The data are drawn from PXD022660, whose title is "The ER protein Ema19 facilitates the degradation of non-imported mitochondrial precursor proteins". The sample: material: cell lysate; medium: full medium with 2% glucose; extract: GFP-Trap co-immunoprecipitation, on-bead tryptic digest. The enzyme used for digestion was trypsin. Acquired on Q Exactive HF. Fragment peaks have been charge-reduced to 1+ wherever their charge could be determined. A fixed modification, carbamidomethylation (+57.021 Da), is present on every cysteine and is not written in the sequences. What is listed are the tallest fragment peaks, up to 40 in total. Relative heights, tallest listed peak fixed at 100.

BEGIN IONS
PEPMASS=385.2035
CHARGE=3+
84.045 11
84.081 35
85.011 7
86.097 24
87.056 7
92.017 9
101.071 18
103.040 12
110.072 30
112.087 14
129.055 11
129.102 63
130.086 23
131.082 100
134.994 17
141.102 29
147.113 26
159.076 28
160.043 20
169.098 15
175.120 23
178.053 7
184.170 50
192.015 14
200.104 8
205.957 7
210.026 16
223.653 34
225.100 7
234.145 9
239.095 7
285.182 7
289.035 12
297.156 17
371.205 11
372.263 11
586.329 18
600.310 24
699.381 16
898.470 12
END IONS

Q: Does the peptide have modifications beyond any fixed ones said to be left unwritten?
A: Negative.

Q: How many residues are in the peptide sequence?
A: Number of residues: 11.

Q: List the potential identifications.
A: SAPAQVTQHSK (99%)

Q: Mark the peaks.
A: a2 = 131.082, y1-H2O = 129.102, Imm-K-NH3 = 84.081, Imm-H = 110.072, b2 = 159.076, y1 = 147.113, y5 = 600.310, y1-NH3 = 130.086, Imm-Q = 101.071, int. PAQ = 297.156, y6 = 699.381, y8 = 898.470, y3 = 371.205, Imm-Q-NH3 = 84.045, y2 = 234.145

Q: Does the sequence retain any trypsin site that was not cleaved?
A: Missed sites: 0.

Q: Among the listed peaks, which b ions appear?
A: b2.